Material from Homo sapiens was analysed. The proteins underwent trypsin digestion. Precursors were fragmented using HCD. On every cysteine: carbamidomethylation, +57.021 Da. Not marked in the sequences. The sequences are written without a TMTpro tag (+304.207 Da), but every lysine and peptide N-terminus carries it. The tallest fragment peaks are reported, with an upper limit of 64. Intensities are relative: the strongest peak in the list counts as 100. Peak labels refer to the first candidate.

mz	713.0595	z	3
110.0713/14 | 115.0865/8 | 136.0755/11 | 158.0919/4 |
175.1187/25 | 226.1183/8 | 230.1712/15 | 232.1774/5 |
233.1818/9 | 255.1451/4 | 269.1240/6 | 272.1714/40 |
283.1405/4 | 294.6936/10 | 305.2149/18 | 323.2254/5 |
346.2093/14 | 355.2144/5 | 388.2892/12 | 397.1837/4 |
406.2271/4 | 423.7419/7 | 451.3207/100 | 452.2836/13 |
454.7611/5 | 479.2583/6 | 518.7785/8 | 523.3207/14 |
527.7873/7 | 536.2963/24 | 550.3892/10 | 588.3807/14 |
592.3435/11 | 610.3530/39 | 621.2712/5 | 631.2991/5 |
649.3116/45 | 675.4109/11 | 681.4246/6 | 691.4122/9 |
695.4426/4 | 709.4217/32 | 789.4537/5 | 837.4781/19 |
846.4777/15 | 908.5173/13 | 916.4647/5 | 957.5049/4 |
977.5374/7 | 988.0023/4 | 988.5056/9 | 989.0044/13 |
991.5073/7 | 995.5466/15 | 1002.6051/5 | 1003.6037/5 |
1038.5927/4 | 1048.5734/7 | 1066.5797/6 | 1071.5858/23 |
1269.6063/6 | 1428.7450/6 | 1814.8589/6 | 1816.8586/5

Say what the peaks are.
immonium H 110.0713
int PQ 226.1183
int PQG 283.1405
y2^2+ 294.6936
whole tag 305.2149
int PQGN 397.1837
y5^2+ 423.7419
y1 451.3207
b1 452.2836
y6-NH3^2+ 479.2583
b2 523.3207
y7-NH3^2+ 527.7873
y7^2+ 536.2963
y2 588.3807
b3-H2O 592.3435
b3 610.3530
int PQGNSH 621.2712
y3 675.4109
a4 681.4246
b4-H2O 691.4122
b4 709.4217
y4 789.4537
b5 837.4781
y5 846.4777
b6 908.5173
y6-NH3 957.5049
b7-H2O 977.5374
b7 995.5466
a8 1038.5927
b8-H2O 1048.5734
b8 1066.5797
y7 1071.5858
y11 1428.7450

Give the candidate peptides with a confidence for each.
FASVQASAPQGNSHK
Est. probability: 99%
Other possibilities: -

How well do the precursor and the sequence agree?
The computed m/z is 713.0597; the error is therefore -0.3 ppm.

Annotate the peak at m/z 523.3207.
For m/z 523.3207, the assignment is b2: the first 2 residues (FA), charge 1+.